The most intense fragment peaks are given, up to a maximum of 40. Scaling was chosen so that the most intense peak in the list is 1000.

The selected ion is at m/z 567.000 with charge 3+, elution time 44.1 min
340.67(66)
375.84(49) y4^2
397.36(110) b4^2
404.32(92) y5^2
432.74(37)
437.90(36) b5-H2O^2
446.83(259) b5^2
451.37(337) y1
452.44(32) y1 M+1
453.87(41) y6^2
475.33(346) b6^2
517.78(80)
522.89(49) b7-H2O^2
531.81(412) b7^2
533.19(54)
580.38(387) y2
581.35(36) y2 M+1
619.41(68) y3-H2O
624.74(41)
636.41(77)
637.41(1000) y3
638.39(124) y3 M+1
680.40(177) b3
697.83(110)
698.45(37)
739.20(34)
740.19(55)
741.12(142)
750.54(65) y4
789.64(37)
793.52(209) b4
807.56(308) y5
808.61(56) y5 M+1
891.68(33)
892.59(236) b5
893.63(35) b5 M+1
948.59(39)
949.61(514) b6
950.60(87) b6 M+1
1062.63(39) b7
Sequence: (itraq8)-EVM(ox)IVGIGEK(itraq8) (prob. 99%)
Molecular formula: C61[13C]14H131N17[15N]2O22S | Calculated monoisotopic mass: 1697.9847 Da | Intensity explained: 86% | Backbone bonds with an ion: 7 of 9 | Order not shown by the fragments: E1-M3

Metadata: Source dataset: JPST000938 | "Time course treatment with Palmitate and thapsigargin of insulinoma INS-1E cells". The sample was prepared from Rattus rattus. Rat INS-1E insulinoma cells were treated with palmitate or thapsigargin over a time course (0, 4, 16, 24 h) in biological duplicate, each set labelled with iTRAQ 8-plex. The study maps the beta-cell proteome response to lipotoxicity and ER stress. Sample details: material: INS-1E insulinoma cells; strain: INS-1E. The proteins were cleaved with trypsin. The measurements used LTQ Orbitrap Velos as the mass spectrometer and CID for fragmentation. Low-resolution MS/MS; allow 0.5 m/z on fragment masses.